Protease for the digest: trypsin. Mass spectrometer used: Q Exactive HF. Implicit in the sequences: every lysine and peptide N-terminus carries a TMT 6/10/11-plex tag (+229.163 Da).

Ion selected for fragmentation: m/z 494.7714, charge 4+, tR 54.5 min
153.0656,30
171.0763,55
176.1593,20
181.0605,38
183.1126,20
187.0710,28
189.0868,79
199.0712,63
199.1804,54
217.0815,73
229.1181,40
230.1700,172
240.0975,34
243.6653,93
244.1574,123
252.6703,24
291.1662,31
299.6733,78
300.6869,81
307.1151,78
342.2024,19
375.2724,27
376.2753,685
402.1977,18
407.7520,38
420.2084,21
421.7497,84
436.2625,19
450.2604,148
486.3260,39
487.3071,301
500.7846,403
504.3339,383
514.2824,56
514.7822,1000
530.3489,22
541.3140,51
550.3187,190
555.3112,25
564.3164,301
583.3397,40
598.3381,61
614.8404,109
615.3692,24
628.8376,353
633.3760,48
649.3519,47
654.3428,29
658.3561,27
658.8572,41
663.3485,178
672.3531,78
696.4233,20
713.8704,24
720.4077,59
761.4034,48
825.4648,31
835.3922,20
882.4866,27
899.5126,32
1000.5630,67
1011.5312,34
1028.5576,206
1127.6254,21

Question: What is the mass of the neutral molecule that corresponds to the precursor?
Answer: Computed: 1975.056 Da. Method: (m/z − 1.00728) × 4.

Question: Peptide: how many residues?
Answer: 13 residues in total.

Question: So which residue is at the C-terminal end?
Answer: Lysine, written K.

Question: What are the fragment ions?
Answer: 376.2753 [y1]; 504.3339 [y2]; 252.6703 [y2++]; 633.3760 [y3]; 720.4077 [y4]; 300.6869 [b3++]; 421.7497 [b5++]; 899.5126 [b6]; 450.2604 [b6++]; 1028.5576 [b7]; 514.7822 [b7++]; 1127.6254 [b8]; 564.3164 [b8++]; 628.8376 [b9++]; 672.3531 [b10++]; 486.3260 [y2-H2O]; 487.3071 [y2-NH3]; 244.1574 [y2-NH3++]; 615.3692 [y3-H2O]; 583.3397 [b3-NH3]; 696.4233 [b4-NH3]; 825.4648 [b5-NH3]; 882.4866 [b6-NH3]; 1011.5312 [b7-NH3]; 555.3112 [b8-H2O++]; 663.3485 [b10-H2O++]; 1000.5630 [a7]; 187.0710 [internal EG]; 189.0868 [internal ES-CO]; 199.0712 [internal ES-H2O]; 217.0815 [internal ES]; 229.1181 [internal DL]; 230.1700 [intact tag]

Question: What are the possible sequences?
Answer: {"VRDLEGEVESEQK": "99%"}

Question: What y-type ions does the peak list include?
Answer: y1, y2, y3 and y4.

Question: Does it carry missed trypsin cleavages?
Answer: The chain stayed uncut after R2, which makes 1.

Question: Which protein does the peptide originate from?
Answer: Myosin-1 (MYH1, Q8MJV0), residues 1822 to 1834; number of other genes with the same peptide: 1.